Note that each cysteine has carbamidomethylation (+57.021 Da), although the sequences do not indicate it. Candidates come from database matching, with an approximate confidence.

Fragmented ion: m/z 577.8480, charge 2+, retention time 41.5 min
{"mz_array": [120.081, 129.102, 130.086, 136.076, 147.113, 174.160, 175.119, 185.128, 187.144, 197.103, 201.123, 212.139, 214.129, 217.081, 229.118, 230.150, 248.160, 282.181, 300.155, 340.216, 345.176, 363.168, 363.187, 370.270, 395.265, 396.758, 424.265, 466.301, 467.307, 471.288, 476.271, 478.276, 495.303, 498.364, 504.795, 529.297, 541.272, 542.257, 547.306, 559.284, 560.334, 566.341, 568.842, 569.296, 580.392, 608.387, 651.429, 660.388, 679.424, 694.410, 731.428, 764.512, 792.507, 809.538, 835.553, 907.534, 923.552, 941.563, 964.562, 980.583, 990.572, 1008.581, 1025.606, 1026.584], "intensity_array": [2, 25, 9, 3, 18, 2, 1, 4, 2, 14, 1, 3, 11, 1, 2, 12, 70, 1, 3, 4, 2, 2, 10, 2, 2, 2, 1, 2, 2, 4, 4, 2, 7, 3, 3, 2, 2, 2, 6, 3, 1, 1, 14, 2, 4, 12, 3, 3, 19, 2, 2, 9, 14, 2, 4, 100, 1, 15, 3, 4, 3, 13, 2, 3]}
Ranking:
1) GRPLAIALDTK	0.99
PTMs: none
Theoretical neutral mass: 1153.6819 Da
Precursor error: -0.4 ppm
Matched intensity: 90%
Bonds covered: 8 of 10
Protein: Pyruvate kinase (CDC19, P46614)
Position in protein: 80-90
Taxon: Candida albicans
Neutral mass: 1153.681 Da
Assigned peaks: {"129.10": "y1-H2O", "130.09": "y1-NH3", "147.11": "y1", "185.13": "internal-LA", "197.10": "b2-NH3", "201.12": "internal-LD-CO", "214.13": "b2", "217.08": "internal-DT", "229.12": "internal-LD", "230.15": "y2-H2O", "248.16": "y2", "282.18": "internal-PLA", "300.16": "internal-ALD", "340.22": "b7++", "345.18": "y3-H2O", "363.19": "y3", "395.27": "internal-PLAI", "396.76": "b8++", "424.27": "b4", "466.30": "internal-PLAIA", "467.31": "a5", "471.29": "y9++", "476.27": "y4", "478.28": "b5-NH3", "495.30": "b5", "504.80": "b10++", "529.30": "y5-H2O", "547.31": "y5", "568.84": "precursor-H2O++", "580.39": "a6", "608.39": "b6", "651.43": "a7", "660.39": "y6", "679.42": "b7", "731.43": "y7", "764.51": "a8", "792.51": "b8", "907.53": "b9", "923.55": "y9-H2O", "941.56": "y9", "980.58": "a10", "990.57": "b10-H2O", "1008.58": "b10"}

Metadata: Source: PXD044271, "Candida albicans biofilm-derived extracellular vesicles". The sample comes from Candida albicans. Conditions of this sample: strain: SC5314; material: biofilm-derived extracellular vesicles; medium: RPMI 1640 with HEPES; time: 48 h biofilm growth. The protease used was trypsin. The experiment used Q Exactive HF as its mass spectrometer.